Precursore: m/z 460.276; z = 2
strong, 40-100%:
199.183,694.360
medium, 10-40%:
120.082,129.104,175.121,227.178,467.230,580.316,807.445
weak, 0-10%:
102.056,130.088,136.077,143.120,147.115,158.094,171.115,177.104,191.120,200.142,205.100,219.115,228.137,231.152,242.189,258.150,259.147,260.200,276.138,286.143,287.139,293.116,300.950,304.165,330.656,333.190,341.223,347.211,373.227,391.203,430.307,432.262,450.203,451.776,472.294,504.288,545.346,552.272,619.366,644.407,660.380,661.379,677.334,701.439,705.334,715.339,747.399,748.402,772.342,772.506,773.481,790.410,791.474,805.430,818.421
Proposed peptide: FAGVIVTGR (99%)
Matched intensity: 17%
Bonds covered: 6 of 8
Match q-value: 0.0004
Order taken from the database: F1-A2, T7-G8
Explained peaks: 120.082 -> immonium F, 158.094 -> y(1)-NH3, 175.121 -> y(1), 191.120 -> a(2), 219.115 -> b(2), 276.138 -> b(3), 333.190 -> y(3), 432.262 -> y(4), 545.346 -> y(5), 701.439 -> y(7)

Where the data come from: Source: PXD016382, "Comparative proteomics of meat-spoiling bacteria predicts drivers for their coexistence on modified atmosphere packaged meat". Conditions of this sample: material: bacterial cells; medium: meat simulation medium; time: exponential growth phase. Protease for the digest: trypsin. The measurements used Q Exactive HF-X as the mass spectrometer and HCD for fragmentation.